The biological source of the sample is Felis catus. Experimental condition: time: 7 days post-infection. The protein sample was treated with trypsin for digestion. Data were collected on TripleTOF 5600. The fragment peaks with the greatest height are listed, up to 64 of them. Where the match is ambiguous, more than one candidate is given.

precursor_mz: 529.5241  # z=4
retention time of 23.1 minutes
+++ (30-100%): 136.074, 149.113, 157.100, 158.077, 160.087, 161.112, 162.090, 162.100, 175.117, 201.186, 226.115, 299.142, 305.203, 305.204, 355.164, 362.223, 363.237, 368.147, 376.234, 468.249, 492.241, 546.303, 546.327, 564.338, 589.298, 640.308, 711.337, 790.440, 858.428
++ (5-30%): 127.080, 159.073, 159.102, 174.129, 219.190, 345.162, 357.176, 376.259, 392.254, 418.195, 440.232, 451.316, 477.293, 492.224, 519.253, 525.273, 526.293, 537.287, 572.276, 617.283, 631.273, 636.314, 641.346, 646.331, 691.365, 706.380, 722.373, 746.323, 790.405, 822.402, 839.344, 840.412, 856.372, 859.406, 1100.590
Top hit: [+304.2054]-ATSPEPQELPATPSTER
Match probability: 0.90
Alternatives: none close
Calculated monoisotopic mass: 2114.0798 Da
Explained intensity: 26%
Protein match: Calponin-homology (CH) domain-containing protein (SMTN, A0ABI7ZSC8)
Taxon: Felis catus
Peaks accounted for:
y1: 175.117
y4: 492.241
y5: 589.298
y8: 858.428
b2: 477.293
b3: 564.338
b5: 790.440
y5-NH3: 572.276
y8-H2O: 840.412
b3-H2O: 546.327
precursor-NH3++++: 525.273
int(EPQ): 355.164
int(ATPS): 357.176
int(PQEL): 468.249